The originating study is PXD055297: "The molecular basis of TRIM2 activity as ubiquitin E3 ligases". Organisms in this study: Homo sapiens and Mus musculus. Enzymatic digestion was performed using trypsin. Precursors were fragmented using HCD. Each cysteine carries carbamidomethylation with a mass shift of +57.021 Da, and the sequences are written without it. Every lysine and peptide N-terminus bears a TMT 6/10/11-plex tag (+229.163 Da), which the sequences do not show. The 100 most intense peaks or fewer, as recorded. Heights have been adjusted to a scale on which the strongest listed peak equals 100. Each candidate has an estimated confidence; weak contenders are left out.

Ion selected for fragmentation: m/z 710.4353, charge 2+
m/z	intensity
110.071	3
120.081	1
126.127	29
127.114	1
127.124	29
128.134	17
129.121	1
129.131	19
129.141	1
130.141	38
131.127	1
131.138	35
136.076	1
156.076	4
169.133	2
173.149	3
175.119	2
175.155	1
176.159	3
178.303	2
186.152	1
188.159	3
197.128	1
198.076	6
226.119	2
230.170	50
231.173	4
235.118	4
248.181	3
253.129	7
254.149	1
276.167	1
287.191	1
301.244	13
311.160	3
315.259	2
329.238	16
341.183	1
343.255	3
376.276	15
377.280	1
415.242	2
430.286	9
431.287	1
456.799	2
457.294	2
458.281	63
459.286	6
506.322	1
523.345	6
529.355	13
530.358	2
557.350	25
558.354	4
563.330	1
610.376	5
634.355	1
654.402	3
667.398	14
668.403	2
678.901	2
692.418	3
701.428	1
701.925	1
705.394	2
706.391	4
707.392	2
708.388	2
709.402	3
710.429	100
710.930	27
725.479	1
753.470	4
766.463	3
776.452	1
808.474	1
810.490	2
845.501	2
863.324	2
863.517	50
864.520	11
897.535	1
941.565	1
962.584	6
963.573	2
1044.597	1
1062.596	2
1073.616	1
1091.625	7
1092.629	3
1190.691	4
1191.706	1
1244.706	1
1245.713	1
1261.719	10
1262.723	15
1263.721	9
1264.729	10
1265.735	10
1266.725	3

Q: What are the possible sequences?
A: VEVPVGSFK
Certainty: high, 99%

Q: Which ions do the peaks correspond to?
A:
120.08 Imm-F
126.13 tag reporter
127.12 tag reporter
128.13 tag reporter
129.13 tag reporter
129.14 tag reporter
130.14 tag reporter
131.14 tag reporter
169.13 int. VP-CO
197.13 int. VP
230.17 cleaved tag
231.17 cleaved tag isotope
254.15 int. PVG
301.24 a1
329.24 b1
341.18 int. PVGS
376.28 y1
377.28 y1 isotope
430.29 a2
431.29 a2 isotope
458.28 b2
459.29 b2 isotope
506.32 y2-NH3
523.35 y2
529.36 a3
530.36 a3 isotope
557.35 b3
558.35 b3 isotope
610.38 y3
654.40 b4
667.40 y4
668.40 y4 isotope
701.43 prec-H2O++
701.93 prec-H2O++ isotope
710.43 prec++
710.93 prec++ isotope
725.48 a5
753.47 b5
766.46 y5
810.49 b6
845.50 y6-H2O
863.52 y6
864.52 y6 isotope
962.58 y7
1044.60 b8
1073.62 y8-H2O
1091.63 y8
1092.63 y8 isotope

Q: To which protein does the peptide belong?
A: Plectin (Plec, Q9QXS1, Mus musculus), residues 3383 to 3391.

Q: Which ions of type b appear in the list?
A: b1, b2, b3, b4, b5, b6 and b8.

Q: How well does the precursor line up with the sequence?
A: With a calculated m/z of 710.4342, the error comes to +1.5 ppm.